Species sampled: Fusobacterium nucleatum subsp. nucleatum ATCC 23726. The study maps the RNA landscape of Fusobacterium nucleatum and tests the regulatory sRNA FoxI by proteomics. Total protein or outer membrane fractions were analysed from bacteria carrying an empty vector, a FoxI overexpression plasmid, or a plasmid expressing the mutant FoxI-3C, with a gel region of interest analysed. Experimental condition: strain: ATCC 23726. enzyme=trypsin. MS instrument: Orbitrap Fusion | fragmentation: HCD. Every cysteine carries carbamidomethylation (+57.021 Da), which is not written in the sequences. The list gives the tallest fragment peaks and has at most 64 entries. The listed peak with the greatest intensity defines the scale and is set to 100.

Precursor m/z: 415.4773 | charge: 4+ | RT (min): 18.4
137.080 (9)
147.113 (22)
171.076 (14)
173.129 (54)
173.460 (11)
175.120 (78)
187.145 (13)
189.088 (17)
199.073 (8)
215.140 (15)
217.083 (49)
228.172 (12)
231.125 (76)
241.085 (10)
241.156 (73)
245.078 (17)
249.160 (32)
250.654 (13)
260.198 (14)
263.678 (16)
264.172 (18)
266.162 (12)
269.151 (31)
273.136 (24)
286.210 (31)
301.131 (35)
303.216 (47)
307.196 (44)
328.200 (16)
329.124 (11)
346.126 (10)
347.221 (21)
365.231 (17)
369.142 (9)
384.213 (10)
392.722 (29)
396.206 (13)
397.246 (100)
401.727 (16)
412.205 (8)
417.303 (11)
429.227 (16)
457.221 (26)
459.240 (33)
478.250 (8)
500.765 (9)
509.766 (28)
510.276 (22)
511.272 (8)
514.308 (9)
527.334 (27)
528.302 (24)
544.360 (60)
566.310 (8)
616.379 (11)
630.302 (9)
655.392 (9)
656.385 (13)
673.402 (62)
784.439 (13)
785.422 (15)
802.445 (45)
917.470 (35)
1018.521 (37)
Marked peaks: 175.120 = y1, 673.402 = y5, 544.360 = y4, 217.083 = int. TD, 303.216 = y2, 802.445 = y6, 1018.521 = y8, 301.131 = int. HY, 917.470 = y7, 459.240 = y7²⁺, 392.722 = y6-H2O²⁺, 509.766 = y8²⁺, 527.334 = y4-NH3, 273.136 = int. HY-CO, 347.221 = b3-H2O, 264.172 = y4-NH3²⁺, 189.088 = int. TD-CO, 365.231 = b3, 245.078 = int. DE, 401.727 = y6²⁺, 328.200 = y5-H2O²⁺, 429.227 = b7²⁺, 215.140 = int. IT, 785.422 = y6-NH3, 187.145 = int. IT-CO, 784.439 = y6-H2O, 266.162 = int. KH, 228.172 = b2, 346.126 = int. TDE, 655.392 = y5-H2O, 511.272 = b4-NH3, 199.073 = int. TD-H2O, 566.310 = y9²⁺
Best candidate: VKHYITDEEQLKR
Match confidence: 99%
Also possible: none
Modified residues: none
Theoretical neutral mass: 1657.8788 Da
From protein: Galactokinase (galK, Q8RHD0)
Protein positions: 259-271
Taxon: Fusobacterium nucleatum
Observed mass: 1657.880 Da
Residues the ladder does not order: V1-K2, Q10-L11